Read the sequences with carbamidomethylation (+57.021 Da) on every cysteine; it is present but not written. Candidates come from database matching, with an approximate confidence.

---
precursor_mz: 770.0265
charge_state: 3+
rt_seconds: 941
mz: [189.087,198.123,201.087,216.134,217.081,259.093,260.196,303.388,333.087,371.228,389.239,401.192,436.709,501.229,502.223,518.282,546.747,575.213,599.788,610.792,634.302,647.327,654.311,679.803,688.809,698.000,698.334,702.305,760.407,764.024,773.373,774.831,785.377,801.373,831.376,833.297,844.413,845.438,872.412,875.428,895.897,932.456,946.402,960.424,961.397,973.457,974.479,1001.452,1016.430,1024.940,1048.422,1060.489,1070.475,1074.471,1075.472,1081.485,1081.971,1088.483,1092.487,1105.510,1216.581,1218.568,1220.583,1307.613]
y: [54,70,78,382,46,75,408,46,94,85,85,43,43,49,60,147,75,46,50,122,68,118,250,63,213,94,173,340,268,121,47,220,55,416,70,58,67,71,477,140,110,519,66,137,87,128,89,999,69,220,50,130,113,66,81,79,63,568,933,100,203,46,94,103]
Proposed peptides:
- SEERAEVAESKCGDLEEELK (99%)
Modified residues: only the fixed ones; Formula: C93H154N26O40S; Calculated monoisotopic mass: 2307.0536 Da; Share of listed intensity explained: 92%; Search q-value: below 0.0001; From protein: Tropomyosin beta chain (TPM2, P07951); Protein positions: 179-198; Neutral mass: 2307.058 Da; Residues the ladder does not order: S1-E2, E3-R4, A5-E6
Peak identities:
  260.196 y2
  389.239 y3
  518.282 y4
  647.327 y5
  760.407 y6
  875.428 y7
  932.456 y8
  1092.487 y9
  546.747 y9++
  1220.583 y10
  610.792 y10++
  1307.613 y11
  654.311 y11++
  698.000 y18+++
  217.081 b2
  502.223 b4
  702.305 b6
  801.373 b7
  401.192 b7++
  872.412 b8
  436.709 b8++
  1001.452 b9
  501.229 b9++
  1088.483 b10
  1216.581 b11
  688.809 b12++
  774.831 b14++
  831.376 b15++
  895.897 b16++
  960.424 b17++
  1024.940 b18++
  1081.485 b19++
  371.228 y3-H2O
  1074.471 y9-H2O
  973.457 y17-NH3++
  1070.475 b10-H2O
  599.788 b11-H2O++
  679.803 b12-H2O++
  1016.430 b18-NH3++
  189.087 a2
  773.373 a7
  844.413 a8
  1060.489 a10
  764.024 p-H2O+++
  198.123 SK-H2O internal
  201.087 AE internal
  216.134 SK internal
  259.093 EE internal
  333.087 CGD internal
  698.334 y18+++ M+1
  1075.472 y9-H2O M+1

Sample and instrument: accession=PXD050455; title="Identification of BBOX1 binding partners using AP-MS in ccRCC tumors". Species: Homo sapiens. Conditions of this sample: material: cell-derived xenograft tumor; extract: HA-agarose immunoprecipitate, tryptic digest. Enzyme: trypsin. The instrument in this experiment was Q Exactive HF; ions were fragmented by HCD.